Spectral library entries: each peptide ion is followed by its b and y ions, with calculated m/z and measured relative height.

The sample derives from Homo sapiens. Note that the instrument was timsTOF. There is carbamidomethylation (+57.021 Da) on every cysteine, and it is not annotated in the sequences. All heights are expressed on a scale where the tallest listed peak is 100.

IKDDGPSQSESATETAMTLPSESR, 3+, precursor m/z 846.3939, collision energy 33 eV
262.15 <45%>(y2) 288.14 <22%>(y5(2+)) 460.73 <65%>(y8(2+)) 575.28 <100%>(y5) 608.28 <48%>(b12(2+)) 688.36 <37%>(y6) 723.32 <72%>(b14(2+)) 773.85 <36%>(b15(2+)) 789.41 <55%>(y7) 809.37 <46%>(b16(2+))
841.41 <76%>(b8) 874.89 <61%>(b17(2+)) 920.45 <33%>(y8) 925.41 <34%>(b18(2+)) 981.95 <27%>(b19(2+)) 991.49 <25%>(y9) 1030.48 <28%>(b20(2+)) 1057.48 <39%>(b10) 1090.98 <37%>(y21(2+)) 1092.54 <30%>(y10)
1138.52 <50%>(b22(2+)) 1182.03 <24%>(b23(2+))

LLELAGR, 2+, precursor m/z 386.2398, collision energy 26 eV
227.18 <18%>(b2) 303.18 <17%>(y3) 416.26 <21%>(y4) 540.34 <18%>(b5) 545.30 <100%>(y5) 658.39 <40%>(y6)

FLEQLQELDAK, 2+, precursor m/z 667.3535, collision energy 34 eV
261.16 <96%>(b2) 333.18 <55%>(y3) 390.20 <62%>(b3) 446.26 <39%>(y4) 518.26 <46%>(b4) 575.30 <51%>(y5) 631.34 <40%>(b5) 703.36 <56%>(y6) 759.40 <47%>(b6) 816.45 <100%>(y7)
888.45 <53%>(b7) 944.50 <57%>(y8) 1001.53 <30%>(b8) 1073.55 <56%>(y9) 1116.56 <33%>(b9) 1186.63 <40%>(y10) 1187.59 <19%>(b10)

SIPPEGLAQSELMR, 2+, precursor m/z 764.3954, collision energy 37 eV
395.23 <100%>(b4) 635.32 <99%>(y5) 694.38 <86%>(b7) 763.38 <29%>(y6) 765.41 <58%>(b8) 1004.52 <51%>(y9) 1109.55 <81%>(b11) 1133.56 <57%>(y10) 1222.63 <31%>(b12) 1230.61 <43%>(y11)
1327.67 <41%>(y12)

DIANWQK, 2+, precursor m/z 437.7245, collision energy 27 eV
229.12 <23%>(b2) 275.17 <37%>(y2) 461.25 <30%>(y3) 575.29 <11%>(y4) 600.28 <15%>(b5) 646.33 <100%>(y5) 759.41 <19%>(y6)

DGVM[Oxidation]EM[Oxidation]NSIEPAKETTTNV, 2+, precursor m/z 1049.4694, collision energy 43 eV
434.22 <76%>(y4) 535.27 <19%>(y5) 664.31 <64%>(y6) 695.24 <80%>(b6) 792.41 <44%>(y7) 896.31 <100%>(b8) 960.50 <70%>(y9) 1089.54 <43%>(y10) 1138.44 <27%>(b10) 1289.66 <33%>(y12)
1403.70 <19%>(y13)

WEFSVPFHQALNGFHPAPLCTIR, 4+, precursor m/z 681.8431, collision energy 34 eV
288.20 <26%>(y2) 316.13 <45%>(b2) 463.20 <14%>(b3) 515.74 <61%>(b8(2+)) 532.79 <22%>(y9(2+)) 649.30 <32%>(b5) 662.37 <18%>(y5) 759.42 <29%>(y6) 783.91 <33%>(y14(2+)) 830.46 <54%>(y7)
847.94 <33%>(y15(2+)) 927.51 <100%>(y8) 990.01 <24%>(y17(2+)) 1038.53 <48%>(y18(2+))

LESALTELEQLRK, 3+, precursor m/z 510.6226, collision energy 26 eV
303.21 <18%>(y2) 416.30 <18%>(y3) 508.79 <100%>(y8(2+)) 544.36 <37%>(y4) 600.85 <35%>(y10(2+)) 644.37 <66%>(y11(2+)) 673.40 <17%>(y5) 708.89 <51%>(y12(2+)) 786.48 <20%>(y6) 915.53 <18%>(y7)
1016.57 <14%>(y8) 1129.66 <13%>(y9)

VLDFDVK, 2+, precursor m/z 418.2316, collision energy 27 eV
246.18 <35%>(y2) 361.21 <61%>(y3) 475.26 <21%>(b4) 508.28 <70%>(y4) 590.28 <31%>(b5) 623.30 <91%>(y5) 736.39 <100%>(y6)

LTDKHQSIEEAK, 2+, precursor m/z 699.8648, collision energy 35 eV
458.26 <100%>(b4) 476.24 <73%>(y4) 676.35 <77%>(y6) 804.41 <91%>(y7) 923.49 <54%>(b8) 941.47 <49%>(y8) 1052.54 <27%>(b9) 1181.58 <77%>(b10) 1184.59 <73%>(y10) 1252.62 <36%>(b11)

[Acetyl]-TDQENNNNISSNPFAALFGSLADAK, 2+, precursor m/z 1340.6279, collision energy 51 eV
333.18 <94%>(y3) 404.21 <41%>(y4) 630.24 <89%>(b5) 661.35 <28%>(y7) 744.28 <70%>(b6) 808.42 <43%>(y8) 858.32 <100%>(b7) 921.50 <70%>(y9) 972.37 <43%>(b8) 992.54 <44%>(y10)
1063.58 <53%>(y11) 1085.45 <51%>(b9) 1595.81 <61%>(y16)

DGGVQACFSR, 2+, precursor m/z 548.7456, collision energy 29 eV
230.08 <12%>(b3) 262.15 <5%>(y2) 329.15 <9%>(b4) 409.22 <12%>(y3) 457.20 <9%>(b5) 528.24 <7%>(b6) 569.25 <45%>(y4) 640.29 <71%>(y5) 688.27 <10%>(b7) 768.35 <100%>(y6)
867.41 <6%>(y7) 924.44 <5%>(y8) 981.46 <6%>(y9)

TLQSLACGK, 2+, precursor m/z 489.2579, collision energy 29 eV
215.14 <15%>(b2) 364.16 <21%>(y3) 430.23 <16%>(b4) 435.20 <27%>(y4) 548.29 <7%>(y5) 614.35 <5%>(b6) 635.32 <100%>(y6) 763.38 <39%>(y7) 774.38 <10%>(b7) 876.46 <14%>(y8)

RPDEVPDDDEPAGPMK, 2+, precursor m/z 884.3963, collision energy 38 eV
369.19 <88%>(b3) 375.21 <100%>(y3) 597.30 <46%>(b5) 600.32 <25%>(y6) 694.35 <37%>(b6) 729.36 <31%>(y7) 924.41 <44%>(b8) 959.41 <32%>(y9) 1039.43 <93%>(b9) 1168.48 <92%>(b10)
1171.49 <54%>(y11)